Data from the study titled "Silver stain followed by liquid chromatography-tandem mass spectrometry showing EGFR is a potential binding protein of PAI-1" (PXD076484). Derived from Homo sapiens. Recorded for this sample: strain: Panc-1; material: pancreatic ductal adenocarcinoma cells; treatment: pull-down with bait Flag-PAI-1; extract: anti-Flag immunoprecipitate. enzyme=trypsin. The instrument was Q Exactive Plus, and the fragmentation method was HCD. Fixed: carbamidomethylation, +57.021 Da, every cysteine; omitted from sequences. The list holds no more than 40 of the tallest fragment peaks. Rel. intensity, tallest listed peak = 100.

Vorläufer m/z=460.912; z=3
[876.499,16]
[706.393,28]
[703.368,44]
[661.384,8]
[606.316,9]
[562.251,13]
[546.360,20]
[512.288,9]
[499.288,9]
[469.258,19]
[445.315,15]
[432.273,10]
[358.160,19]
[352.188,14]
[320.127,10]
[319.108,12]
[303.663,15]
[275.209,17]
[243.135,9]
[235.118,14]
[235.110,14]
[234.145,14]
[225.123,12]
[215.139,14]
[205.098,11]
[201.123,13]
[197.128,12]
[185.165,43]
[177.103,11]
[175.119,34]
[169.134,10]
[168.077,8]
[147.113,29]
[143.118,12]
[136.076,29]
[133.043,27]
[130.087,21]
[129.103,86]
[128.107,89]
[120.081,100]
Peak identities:
147.113	y1
275.209	y2
445.315	y4
546.360	y5
706.393	y6
876.499	y8
512.288	y9(2+)
243.135	b2
358.160	b3
562.251	b5
129.103	y1-18
130.087	y1-17
225.123	b2-18
128.107	a1
215.139	a2
177.103	internal-FG-28
205.098	internal-FG
319.108	internal-CTG
320.127	internal-DFG
120.081	Imm-F
133.043	Imm-C(cam)
Peptide matches:
1. (+42.01)-LSDFGLCTGLKK, 90%
PTMs: acetylation on the N-terminus; Elemental formula: C61H101N15O19S; Calculated mass: 1379.7119 Da; Residues the ladder does not order: L1-S2, G9-L10